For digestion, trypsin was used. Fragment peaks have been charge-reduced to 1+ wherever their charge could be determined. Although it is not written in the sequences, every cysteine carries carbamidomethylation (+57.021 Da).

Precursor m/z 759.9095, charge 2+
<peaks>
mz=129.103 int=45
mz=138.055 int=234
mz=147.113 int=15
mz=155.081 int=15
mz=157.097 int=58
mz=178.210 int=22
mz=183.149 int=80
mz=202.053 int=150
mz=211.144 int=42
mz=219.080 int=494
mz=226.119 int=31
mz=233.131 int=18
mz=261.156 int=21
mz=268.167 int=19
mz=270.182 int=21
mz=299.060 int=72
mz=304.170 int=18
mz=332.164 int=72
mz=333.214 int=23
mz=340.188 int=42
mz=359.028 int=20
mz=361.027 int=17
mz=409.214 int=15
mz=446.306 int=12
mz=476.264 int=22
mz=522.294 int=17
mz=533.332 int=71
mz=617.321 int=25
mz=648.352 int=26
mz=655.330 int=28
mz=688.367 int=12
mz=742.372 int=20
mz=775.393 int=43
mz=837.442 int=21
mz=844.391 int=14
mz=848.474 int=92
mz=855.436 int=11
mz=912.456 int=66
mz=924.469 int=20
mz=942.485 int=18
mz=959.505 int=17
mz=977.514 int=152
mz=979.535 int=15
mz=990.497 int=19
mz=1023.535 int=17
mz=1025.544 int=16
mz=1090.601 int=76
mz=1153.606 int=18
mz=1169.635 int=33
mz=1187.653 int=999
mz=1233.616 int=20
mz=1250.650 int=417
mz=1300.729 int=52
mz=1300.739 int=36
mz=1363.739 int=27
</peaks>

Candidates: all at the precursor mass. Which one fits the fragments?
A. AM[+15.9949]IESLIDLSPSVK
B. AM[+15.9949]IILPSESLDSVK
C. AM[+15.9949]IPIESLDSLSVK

C
b and y ion matches: 6 for A, 7 for B and 11 for C.

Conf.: 0.99
Fragment assignments: 129.103 -> y1-H2O | 147.113 -> y1 | 155.081 -> b2-CH4SO | 183.149 -> int IP-CO | 211.144 -> int IP | 219.080 -> b2 | 268.167 -> b3-CH4SO | 304.170 -> a3 | 332.164 -> b3 | 333.214 -> y3 | 340.188 -> int PIE | 533.332 -> y5 | 648.352 -> y6 | 655.330 -> int PIESLD | 848.474 -> y8 | 959.505 -> y9-H2O | 977.514 -> y9 | 1090.601 -> y10 | 1169.635 -> y11-H2O | 1187.653 -> y11 | 1300.739 -> y12